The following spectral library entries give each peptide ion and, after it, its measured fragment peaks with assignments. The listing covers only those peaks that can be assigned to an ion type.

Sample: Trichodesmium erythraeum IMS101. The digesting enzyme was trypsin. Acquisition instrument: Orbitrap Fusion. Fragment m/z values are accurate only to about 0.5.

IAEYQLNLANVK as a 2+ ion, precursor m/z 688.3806
136.06 77 Y immonium
147.07 21 y1
157.12 63 a2
185.11 100 b2
228.10 20 y2-H2O
246.14 19 y2
314.14 49 b3
343.22 21 y3-NH3
360.13 47 y3
413.17 16 y4-H2O
414.12 19 y4-NH3
431.22 70 y4
449.20 16 a4
477.23 19 b4
544.25 39 y5
545.35 15 y5 13C
641.31 14 y6-NH3
658.31 74 y6
659.32 20 y6 13C
771.43 93 y7
881.47 17 y8-H2O
882.44 41 y8-NH3
883.50 17 y8-NH3 13C
899.50 54 y8
900.54 28 y8 13C
1062.49 47 y9
1063.53 22 y9 13C
1191.54 28 y10
1192.62 15 y10 13C
1262.59 15 y11
Estimated probability: 0.99

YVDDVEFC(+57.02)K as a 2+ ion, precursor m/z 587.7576
129.15 11 y1-H2O
147.12 10 y1
235.17 100 a2
263.11 8 b2
289.08 11 y2-H2O
307.10 36 y2
454.14 39 y3
455.15 9 y3 13C
565.22 17 y4-H2O
583.26 21 y4
682.28 21 y5
683.21 8 y5 13C
797.34 14 y6
912.39 49 y7
913.32 22 y7 13C
Estimated probability: 0.99

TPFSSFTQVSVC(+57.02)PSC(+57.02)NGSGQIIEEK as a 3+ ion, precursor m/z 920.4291
276.16 45 y2
346.14 55 b3
405.17 63 y3
433.24 42 b4
518.28 71 y4
631.28 52 y5
649.32 80 b6-H2O
667.33 63 b6
710.31 43 y13(2+)
750.32 42 b7-H2O
768.36 63 b7
816.48 42 y7
834.54 83 b15-H2O(2+)
896.39 100 b8
897.38 52 b8 13C
960.46 55 y9
992.10 36 b19-H2O(2+)
1074.45 49 y10
1418.70 63 y13
1419.56 38 y13 13C
Estimated probability: 0.99